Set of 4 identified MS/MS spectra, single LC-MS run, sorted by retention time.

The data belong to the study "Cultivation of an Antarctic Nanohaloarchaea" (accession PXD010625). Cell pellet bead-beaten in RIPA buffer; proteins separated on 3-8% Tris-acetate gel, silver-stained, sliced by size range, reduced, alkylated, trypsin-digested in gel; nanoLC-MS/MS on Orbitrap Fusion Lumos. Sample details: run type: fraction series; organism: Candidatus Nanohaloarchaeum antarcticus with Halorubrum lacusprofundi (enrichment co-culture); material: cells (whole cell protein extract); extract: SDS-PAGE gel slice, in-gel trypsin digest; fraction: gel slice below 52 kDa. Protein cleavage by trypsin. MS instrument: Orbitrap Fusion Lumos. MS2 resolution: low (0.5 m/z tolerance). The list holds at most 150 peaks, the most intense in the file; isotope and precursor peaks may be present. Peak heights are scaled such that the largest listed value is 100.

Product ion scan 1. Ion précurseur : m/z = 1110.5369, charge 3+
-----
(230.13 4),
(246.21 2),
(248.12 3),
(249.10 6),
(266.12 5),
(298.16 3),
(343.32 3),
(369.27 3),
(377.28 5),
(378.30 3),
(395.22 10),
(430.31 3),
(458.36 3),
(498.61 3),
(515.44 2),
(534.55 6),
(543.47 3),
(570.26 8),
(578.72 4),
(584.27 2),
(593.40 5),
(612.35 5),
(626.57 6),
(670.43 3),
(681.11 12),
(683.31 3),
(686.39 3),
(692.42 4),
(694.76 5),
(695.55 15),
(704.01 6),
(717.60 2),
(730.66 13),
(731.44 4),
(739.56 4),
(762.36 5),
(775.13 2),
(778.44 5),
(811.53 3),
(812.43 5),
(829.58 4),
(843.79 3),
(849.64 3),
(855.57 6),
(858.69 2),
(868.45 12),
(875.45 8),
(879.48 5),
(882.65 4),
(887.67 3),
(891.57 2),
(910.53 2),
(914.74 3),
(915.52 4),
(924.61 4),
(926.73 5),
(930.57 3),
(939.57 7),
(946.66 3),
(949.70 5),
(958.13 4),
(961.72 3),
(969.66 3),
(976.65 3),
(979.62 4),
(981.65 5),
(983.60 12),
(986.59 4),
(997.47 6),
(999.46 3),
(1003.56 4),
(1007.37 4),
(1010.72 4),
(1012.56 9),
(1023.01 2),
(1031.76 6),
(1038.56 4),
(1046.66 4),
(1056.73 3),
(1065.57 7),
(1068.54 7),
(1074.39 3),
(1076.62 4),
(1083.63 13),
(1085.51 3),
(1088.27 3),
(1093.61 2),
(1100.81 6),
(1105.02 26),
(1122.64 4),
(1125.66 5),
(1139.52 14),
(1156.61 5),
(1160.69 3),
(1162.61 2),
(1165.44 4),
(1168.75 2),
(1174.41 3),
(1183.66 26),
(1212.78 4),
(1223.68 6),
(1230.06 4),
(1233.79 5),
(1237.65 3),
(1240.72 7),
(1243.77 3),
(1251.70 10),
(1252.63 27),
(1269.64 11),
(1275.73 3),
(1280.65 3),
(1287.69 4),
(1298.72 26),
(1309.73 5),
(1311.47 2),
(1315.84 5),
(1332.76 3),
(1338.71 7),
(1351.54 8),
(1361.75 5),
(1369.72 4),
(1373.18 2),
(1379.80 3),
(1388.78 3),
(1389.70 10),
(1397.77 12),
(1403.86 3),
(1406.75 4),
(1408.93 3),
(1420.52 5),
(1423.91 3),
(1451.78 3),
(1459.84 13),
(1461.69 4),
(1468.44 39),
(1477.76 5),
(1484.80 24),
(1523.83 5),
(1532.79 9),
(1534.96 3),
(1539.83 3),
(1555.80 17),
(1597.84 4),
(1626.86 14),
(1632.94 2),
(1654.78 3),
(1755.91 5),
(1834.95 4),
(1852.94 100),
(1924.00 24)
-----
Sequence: QHEPHAEGQAALHAPEAASVDAEQYVYALAR
Match confidence: confident
Share of listed intensity explained: 50%
Cleavages seen: 21 of 30
Fragment ions:
y2	246.21
b2-H2O	248.12
b2-NH3	249.10
b2	266.12
b3	395.22
y4	430.31
y5	593.40
b6-NH3	683.31
y6	692.42
y7	855.57
b8-H2O	868.45
y8	983.60
b9-NH3	997.47
b10-NH3	1068.54
b10	1085.51
precursor-H2O^3	1105.02
b11-NH3	1139.52
b11	1156.61
y10	1183.66
b12-NH3	1252.63
b12	1269.64
y11-H2O	1280.65
y11	1298.72
y25^2	1315.84
b13-NH3	1389.70
y12	1397.77
b13	1406.75
y28^2	1468.44
b14	1477.76
y13	1484.80
y29^2	1532.79
y14	1555.80
y15	1626.86
y16	1755.91
y17	1852.94
y18	1924.00

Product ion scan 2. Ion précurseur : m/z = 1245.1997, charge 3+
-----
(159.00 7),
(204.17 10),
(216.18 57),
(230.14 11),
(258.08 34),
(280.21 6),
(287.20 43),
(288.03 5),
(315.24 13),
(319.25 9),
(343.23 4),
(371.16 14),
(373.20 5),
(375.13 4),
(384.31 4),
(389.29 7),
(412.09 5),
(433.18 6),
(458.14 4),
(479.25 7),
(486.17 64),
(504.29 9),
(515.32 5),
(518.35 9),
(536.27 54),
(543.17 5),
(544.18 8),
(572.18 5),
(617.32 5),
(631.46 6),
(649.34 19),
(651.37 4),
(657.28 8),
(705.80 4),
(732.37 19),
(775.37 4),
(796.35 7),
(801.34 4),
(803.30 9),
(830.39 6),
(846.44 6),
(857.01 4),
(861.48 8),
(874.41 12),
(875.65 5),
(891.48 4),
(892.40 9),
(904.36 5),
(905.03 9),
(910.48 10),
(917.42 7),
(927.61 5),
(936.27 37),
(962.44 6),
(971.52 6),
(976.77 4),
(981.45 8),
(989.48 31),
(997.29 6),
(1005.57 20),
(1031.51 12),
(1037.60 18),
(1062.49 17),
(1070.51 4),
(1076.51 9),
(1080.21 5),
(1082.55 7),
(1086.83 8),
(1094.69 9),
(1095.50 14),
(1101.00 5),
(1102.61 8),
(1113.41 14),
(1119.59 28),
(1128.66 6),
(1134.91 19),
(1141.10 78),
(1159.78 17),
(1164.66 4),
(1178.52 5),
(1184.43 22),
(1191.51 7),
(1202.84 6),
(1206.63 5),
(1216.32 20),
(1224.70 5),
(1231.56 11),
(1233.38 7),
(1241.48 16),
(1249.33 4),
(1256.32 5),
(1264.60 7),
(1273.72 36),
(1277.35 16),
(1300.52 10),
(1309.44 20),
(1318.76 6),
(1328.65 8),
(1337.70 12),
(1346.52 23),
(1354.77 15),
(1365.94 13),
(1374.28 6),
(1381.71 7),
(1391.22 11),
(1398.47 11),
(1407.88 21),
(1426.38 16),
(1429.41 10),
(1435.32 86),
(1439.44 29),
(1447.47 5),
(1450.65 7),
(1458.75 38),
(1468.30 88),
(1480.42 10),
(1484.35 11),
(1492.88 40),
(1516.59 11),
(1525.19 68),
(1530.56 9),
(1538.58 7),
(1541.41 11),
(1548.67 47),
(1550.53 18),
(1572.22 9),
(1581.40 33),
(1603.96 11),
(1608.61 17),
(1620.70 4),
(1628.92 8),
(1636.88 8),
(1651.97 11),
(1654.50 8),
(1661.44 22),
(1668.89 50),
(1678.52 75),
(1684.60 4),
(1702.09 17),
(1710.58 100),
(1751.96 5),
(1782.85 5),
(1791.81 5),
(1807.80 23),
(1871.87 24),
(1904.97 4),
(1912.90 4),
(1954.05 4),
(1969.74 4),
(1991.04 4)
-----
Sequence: SAGVPC[Carbamidomethyl]LDGPYADIEDSDGFRESAENANM[Oxidation]IGC[Carbamidomethyl]DGK
Match confidence: confident
Share of listed intensity explained: 30%
Cleavages seen: 22 of 34
Fragment ions:
b2	159.00
y2	204.17
b3	216.18
b4	315.24
y3	319.25
y4	479.25
y5	536.27
b6	572.18
y6	649.34
y7	796.35
b17^2	874.41
y8-H2O	892.40
y8	910.48
y17^2	936.27
y9	981.45
y19^2	1037.60
y10	1095.50
y21^2	1159.78
y11-H2O	1206.63
y22^2 or y34^3	1216.32
y11	1224.70
y23^2	1273.72
y24^2	1309.44
y26^2	1439.44
y27-H2O^2	1458.75
y28^2	1525.19
y29^2	1581.40
y31^2	1710.58
y17	1871.87

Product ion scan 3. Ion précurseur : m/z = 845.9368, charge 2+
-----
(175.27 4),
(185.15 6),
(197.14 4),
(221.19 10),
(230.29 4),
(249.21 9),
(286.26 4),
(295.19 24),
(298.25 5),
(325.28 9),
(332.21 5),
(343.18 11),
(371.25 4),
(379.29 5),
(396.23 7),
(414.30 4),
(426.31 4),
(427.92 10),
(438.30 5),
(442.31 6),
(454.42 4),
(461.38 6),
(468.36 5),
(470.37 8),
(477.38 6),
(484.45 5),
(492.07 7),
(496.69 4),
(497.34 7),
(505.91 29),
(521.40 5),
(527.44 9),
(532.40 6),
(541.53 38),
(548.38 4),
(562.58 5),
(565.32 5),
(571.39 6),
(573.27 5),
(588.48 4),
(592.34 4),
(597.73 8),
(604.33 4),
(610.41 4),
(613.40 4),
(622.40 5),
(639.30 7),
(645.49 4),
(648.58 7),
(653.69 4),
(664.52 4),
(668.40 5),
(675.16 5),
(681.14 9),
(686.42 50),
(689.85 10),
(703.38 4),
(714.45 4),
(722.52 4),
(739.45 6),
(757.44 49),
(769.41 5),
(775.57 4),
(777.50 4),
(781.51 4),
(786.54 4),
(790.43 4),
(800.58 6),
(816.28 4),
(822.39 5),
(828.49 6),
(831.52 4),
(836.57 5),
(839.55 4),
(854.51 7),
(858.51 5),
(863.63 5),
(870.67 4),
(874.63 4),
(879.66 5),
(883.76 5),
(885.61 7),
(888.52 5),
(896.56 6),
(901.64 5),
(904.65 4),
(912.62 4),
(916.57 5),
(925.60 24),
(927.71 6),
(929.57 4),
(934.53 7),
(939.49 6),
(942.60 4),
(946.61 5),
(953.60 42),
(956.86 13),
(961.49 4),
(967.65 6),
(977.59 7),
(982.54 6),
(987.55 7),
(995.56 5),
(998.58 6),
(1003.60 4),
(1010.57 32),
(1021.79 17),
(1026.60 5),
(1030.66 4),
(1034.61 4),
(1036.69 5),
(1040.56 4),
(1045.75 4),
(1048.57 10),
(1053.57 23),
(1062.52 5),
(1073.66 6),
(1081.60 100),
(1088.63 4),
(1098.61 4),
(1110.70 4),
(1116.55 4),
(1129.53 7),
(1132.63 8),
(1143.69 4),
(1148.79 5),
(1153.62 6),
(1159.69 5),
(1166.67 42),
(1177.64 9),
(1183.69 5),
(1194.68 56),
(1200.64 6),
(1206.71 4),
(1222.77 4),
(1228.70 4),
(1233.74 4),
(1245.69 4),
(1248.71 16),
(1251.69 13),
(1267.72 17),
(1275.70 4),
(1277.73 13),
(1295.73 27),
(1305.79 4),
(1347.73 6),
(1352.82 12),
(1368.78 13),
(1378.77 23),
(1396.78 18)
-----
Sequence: AREITDAPVGALTTFE
Match confidence: confident
Share of listed intensity explained: 52%
Cleavages seen: 11 of 15
Fragment ions:
y2	295.19
y3	396.23
b8^2	427.92
a4	442.31
b4	470.37
y4	497.34
b10^2	505.91
b11^2	541.53
b5	571.39
y5-H2O	592.34
y5	610.41
b6-H2O	668.40
b6	686.42
b7-H2O	739.45
b7	757.44
b8	854.51
y9-H2O	916.57
a9	925.60
y9	934.53
b9	953.60
y10-H2O	987.55
b10	1010.57
a11	1053.57
b11	1081.60
a12	1166.67
b12-NH3	1177.64
b12	1194.68
a13	1267.72
b13-H2O	1277.73
b13	1295.73
a14	1368.78
b14-H2O	1378.77
b14	1396.78

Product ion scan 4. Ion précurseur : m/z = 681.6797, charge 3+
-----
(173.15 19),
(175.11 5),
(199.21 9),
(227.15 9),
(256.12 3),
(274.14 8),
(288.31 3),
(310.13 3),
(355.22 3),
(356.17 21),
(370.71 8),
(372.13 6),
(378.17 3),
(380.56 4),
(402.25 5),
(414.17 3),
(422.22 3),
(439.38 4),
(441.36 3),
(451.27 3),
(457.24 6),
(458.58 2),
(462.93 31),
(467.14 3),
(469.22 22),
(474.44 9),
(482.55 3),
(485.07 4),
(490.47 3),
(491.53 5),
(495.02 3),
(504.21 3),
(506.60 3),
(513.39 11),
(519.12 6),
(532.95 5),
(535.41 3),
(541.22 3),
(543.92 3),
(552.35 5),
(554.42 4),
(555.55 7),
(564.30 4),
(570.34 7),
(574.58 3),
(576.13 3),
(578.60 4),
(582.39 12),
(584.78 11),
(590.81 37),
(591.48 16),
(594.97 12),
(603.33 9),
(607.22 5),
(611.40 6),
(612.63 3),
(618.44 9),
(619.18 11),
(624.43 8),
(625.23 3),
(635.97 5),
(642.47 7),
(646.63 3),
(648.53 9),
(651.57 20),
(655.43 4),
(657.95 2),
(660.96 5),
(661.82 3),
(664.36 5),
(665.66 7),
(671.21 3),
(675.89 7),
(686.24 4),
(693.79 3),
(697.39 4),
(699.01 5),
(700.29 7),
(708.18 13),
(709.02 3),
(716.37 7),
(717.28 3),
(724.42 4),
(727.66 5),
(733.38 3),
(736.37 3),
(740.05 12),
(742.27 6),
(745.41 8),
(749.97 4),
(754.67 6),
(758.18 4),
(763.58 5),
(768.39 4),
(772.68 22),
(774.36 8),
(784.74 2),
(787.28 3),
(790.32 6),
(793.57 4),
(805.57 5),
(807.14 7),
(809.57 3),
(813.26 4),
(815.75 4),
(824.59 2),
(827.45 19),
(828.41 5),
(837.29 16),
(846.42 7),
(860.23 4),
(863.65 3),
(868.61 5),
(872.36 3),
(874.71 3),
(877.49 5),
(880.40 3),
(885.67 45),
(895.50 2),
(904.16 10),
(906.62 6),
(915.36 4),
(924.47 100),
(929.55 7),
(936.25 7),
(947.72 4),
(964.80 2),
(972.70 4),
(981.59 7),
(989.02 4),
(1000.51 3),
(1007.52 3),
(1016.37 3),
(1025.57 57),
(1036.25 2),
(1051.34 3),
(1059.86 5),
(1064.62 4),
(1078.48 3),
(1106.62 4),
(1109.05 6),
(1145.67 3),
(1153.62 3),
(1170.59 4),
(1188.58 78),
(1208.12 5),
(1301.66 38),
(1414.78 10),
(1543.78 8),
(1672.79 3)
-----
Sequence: TATPEELLYTPSHEWIR
Match confidence: confident
Share of listed intensity explained: 49%
Cleavages seen: 15 of 16
Fragment ions:
b2	173.15
y1	175.11
b3-H2O	256.12
b3	274.14
y2	288.31
y5^2	370.71
y3-NH3	457.24
y7^2	462.93
y3	474.44
y8^2	513.39
y14^3	590.81
y9^2	594.97
y4	603.33
y10^2	651.57
y11^2	708.18
b7-H2O	724.42
y12^2	772.68
y6	827.45
y6 13C	828.41
y13^2	837.29
y14^2	885.67
y7	924.47
y8	1025.57
y9	1188.58
y10	1301.66
y11	1414.78
y12	1543.78
y13	1672.79